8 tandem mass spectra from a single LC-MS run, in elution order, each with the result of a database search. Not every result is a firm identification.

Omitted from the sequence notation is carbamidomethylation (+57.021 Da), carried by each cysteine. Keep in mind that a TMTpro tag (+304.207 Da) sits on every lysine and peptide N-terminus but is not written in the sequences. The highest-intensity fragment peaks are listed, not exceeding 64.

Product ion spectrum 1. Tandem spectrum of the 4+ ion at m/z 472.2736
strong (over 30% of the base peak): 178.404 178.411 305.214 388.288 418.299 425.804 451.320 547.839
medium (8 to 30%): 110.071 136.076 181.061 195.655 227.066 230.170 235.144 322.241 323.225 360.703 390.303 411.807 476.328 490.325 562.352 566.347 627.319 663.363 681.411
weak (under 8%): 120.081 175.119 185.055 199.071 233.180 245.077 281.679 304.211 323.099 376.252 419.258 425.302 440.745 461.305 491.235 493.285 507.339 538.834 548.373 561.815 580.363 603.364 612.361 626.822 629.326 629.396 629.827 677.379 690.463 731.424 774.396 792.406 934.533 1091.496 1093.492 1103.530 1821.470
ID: IKEDED(-18.01)DK
Confidence: highly likely
Not ruled out: nothing close
Calculated mass: 1885.0614 Da | Error: +2.0 ppm | Share of listed intensity explained: 44%
Matched peaks: tag ion at 305.21; a1 at 390.30; b1 at 418.30; b2++ at 425.80; y1 at 451.32; b3++ at 490.33; b4-H2O++ at 538.83; b4++ at 547.84; y2 at 566.35; b5++ at 612.36; y3 at 663.36; int(KED) at 677.38; y4-H2O at 774.40; y4 at 792.41

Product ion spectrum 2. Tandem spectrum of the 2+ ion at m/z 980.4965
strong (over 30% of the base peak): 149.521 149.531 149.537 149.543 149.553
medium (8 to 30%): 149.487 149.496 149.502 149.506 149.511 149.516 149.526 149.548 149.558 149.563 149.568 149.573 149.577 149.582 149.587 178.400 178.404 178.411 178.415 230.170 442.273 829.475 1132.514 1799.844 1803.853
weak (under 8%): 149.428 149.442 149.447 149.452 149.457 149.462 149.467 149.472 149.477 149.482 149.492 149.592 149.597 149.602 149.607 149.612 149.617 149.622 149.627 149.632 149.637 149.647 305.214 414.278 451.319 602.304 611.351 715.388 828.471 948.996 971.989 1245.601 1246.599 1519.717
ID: HCLLTCEECK as its M+2 isotope
Confidence: more likely than not
Not ruled out: nothing close
Matched peaks: tag ion at 305.21; a1 at 414.28; b1 at 442.27; y1 at 451.32; b2 at 602.30; y2 at 611.35; b3 at 715.39; b4 at 828.47; b4 isotope at 829.48

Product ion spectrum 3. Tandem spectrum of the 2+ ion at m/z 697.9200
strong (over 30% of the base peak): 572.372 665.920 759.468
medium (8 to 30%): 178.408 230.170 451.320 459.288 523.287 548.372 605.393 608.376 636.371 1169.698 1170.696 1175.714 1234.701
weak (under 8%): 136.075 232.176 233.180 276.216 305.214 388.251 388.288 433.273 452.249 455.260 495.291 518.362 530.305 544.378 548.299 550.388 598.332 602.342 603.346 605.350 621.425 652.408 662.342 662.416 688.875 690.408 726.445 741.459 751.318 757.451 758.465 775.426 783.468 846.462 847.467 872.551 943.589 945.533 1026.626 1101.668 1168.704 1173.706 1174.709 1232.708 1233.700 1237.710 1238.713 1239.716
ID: M(+15.99)AIPGGPK
Confidence: almost certain
Not ruled out: nothing close
Calculated mass: 1393.8249 Da | Error: +0.4 ppm | Share of listed intensity explained: 63%
Matched peaks: tag ion at 305.21; y1 at 451.32; b1 at 452.25; b2-CH4SO at 459.29; a2 at 495.29; b2 at 523.29; y2 at 548.37; b3-CH4SO at 572.37; y3 at 605.39; a3 at 608.38; b3 at 636.37; y4 at 662.42; precursor-CH4SO++ at 665.92; b5-CH4SO at 726.45; y5 at 759.47; b6-CH4SO at 783.47; b6 at 847.47; y6 at 872.55; y7 at 943.59

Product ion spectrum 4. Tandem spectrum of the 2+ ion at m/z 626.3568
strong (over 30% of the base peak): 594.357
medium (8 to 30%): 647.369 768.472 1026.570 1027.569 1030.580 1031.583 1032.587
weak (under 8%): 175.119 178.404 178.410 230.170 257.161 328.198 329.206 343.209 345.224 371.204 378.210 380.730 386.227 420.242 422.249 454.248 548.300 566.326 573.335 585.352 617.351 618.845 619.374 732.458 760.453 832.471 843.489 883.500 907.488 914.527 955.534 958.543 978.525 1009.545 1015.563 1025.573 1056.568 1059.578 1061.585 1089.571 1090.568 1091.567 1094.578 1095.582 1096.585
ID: N(+0.98)GAVIM(+15.99)AVR
Confidence: highly likely
Not ruled out: nothing close
Calculated mass: 1250.6977 Da | Error: +1.0 ppm | Share of listed intensity explained: 55%
Matched peaks: y1 at 175.12; y2-NH3 at 257.16; y3-NH3 at 328.20; y3 at 345.22; b1 at 420.24; b3 at 548.30; precursor-CH4SO++ at 594.36; precursor-H2O++ at 617.35; a4 at 619.37; b4 at 647.37; a5 at 732.46; b5 at 760.45; y8-CH4SO at 768.47; y8 at 832.47; b6-CH4SO at 843.49; b6 at 907.49; b7-CH4SO at 914.53; b7 at 978.53; b8-H2O at 1059.58

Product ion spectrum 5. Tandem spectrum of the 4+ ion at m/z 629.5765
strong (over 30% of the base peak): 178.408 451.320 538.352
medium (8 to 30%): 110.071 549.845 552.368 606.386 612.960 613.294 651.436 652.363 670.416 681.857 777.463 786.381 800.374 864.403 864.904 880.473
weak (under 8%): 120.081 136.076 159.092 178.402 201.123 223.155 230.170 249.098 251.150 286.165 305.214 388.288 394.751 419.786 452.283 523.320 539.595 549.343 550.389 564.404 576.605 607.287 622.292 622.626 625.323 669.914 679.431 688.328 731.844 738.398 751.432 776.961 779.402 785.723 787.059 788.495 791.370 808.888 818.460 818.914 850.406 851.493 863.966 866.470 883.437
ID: FAEVECLAESHQHLSK and a sodium ion in place of a proton (+21.982 Da), position not fixed by the fragments
Confidence: highly likely
Not ruled out: nothing close
Matched peaks: Imm-H at 110.07; Imm-F at 120.08; tag ion at 305.21; y4++ at 394.75; y1 at 451.32; b1 at 452.28; b2 at 523.32; y2 at 538.35; b13+++ at 622.29; b13+++ isotope at 622.63; precursor-NH3++++ at 625.32; y3 at 651.44; b3 at 652.36; y9++ at 681.86; y10++ at 738.40; b4 at 751.43; y4 at 788.50; b11-H2O++ at 791.37; b11++ at 800.37; b12++ at 864.40; b12++ isotope at 864.90; b5 at 880.47

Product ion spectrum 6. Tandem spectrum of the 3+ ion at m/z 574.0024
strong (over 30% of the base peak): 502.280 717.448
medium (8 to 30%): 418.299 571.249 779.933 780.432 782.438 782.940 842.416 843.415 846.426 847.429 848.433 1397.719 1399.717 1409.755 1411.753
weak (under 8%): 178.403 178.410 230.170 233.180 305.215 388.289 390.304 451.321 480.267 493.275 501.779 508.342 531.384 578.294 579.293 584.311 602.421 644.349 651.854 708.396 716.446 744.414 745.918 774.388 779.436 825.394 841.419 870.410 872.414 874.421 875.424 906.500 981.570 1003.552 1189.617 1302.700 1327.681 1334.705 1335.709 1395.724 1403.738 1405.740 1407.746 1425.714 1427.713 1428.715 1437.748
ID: no reliable match

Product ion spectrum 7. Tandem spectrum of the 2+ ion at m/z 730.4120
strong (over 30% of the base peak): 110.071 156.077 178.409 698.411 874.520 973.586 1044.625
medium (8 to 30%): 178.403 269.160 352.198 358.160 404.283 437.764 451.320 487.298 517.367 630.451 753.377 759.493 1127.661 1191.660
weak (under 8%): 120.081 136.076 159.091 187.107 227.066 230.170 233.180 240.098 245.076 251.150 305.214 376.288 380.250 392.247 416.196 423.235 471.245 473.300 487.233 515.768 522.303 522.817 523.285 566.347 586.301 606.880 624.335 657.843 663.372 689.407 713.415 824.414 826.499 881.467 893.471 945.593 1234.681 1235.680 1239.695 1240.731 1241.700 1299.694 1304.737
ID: VILEDVAM(+15.99)LH
Confidence: almost certain
Not ruled out: nothing close
Calculated mass: 1458.8077 Da | Error: +1.2 ppm | Share of listed intensity explained: 75%
Matched peaks: Imm-H at 110.07; y1 at 156.08; int(ED-H2O) at 227.07; int(ED) at 245.08; y2-H2O at 251.15; y2 at 269.16; tag ion at 305.21; y3-CH4SO at 352.20; int(LED) at 358.16; a1 at 376.29; b1 at 404.28; y3 at 416.20; y4-CH4SO at 423.24; int(ILED) at 471.25; y4 at 487.23; b2 at 517.37; y5-CH4SO at 522.30; y5 at 586.30; b3 at 630.45; precursor-CH4SO++ at 698.41; b4 at 759.49; b5 at 874.52; a6 at 945.59; b6 at 973.59; b7 at 1044.63; b8-CH4SO at 1127.66; b8 at 1191.66; b9 at 1304.74

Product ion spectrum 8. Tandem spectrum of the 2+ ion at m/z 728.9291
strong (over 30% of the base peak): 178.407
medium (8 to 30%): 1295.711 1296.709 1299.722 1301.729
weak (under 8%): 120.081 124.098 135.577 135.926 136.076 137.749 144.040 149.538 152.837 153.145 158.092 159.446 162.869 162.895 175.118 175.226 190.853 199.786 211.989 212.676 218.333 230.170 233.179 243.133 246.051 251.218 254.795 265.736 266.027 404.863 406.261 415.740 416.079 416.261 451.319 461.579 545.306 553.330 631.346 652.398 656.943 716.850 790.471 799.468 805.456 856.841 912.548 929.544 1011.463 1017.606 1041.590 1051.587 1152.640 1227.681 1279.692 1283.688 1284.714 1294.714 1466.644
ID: TFVFLEQLR
Confidence: almost certain
Not ruled out: nothing close
Calculated mass: 1455.8410 Da | Error: +1.8 ppm | Share of listed intensity explained: 16%
Matched peaks: Imm-F at 120.08; y1-NH3 at 158.09; y1 at 175.12; b1 at 406.26; y3 at 416.26; y4 at 545.31; b2 at 553.33; b3 at 652.40; b4 at 799.47; y6 at 805.46; b5 at 912.55; b6 at 1041.59; y8 at 1051.59

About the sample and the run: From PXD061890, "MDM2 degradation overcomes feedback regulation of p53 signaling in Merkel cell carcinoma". Source organism: Homo sapiens. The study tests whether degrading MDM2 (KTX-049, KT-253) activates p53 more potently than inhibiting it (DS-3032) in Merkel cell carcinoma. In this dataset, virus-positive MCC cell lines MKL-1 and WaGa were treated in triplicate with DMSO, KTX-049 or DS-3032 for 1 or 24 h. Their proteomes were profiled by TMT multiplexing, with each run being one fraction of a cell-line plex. Proteins were subjected to digestion with trypsin. Fragmentation by HCD; spectra measured on Orbitrap Fusion Lumos.